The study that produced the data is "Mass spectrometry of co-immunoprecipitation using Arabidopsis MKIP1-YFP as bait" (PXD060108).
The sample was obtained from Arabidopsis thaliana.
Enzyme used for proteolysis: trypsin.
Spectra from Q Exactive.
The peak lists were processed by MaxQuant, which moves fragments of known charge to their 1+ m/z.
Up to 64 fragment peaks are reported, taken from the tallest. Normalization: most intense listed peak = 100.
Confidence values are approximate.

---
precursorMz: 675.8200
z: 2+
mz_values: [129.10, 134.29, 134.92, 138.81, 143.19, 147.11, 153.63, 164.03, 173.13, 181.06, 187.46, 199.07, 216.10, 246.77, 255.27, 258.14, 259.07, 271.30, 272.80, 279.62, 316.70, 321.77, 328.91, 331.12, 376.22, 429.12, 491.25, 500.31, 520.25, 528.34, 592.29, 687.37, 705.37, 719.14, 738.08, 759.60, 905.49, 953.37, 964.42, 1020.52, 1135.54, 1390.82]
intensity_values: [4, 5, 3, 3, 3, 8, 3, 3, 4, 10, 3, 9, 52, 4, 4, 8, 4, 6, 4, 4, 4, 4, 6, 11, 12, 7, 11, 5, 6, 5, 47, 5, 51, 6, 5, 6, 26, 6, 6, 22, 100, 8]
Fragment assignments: y(1)-H2O = 129.10, y(1) = 147.11, b(2)-NH3 = 199.07, b(2) = 216.10, y(2)-NH3 = 258.14, b(3) = 331.12, y(3) = 376.22, b(4)-NH3 = 429.12, y(4) = 491.25, y(5) = 592.29, y(6)-H2O = 687.37, y(6) = 705.37, y(8) = 905.49, y(9) = 1020.52, y(10) = 1135.54
Possible identities:
#1 SQDDSILTDTQK (very high, 99%)
Modified residues: none | Formula: C54H91N15O25 | Theoretical neutral mass: 1349.6311 Da | Error: -4.1 ppm | Neutral mass: 1349.625 Da | Residues the ladder does not order: S1-Q2, S5-I6, T10-Q11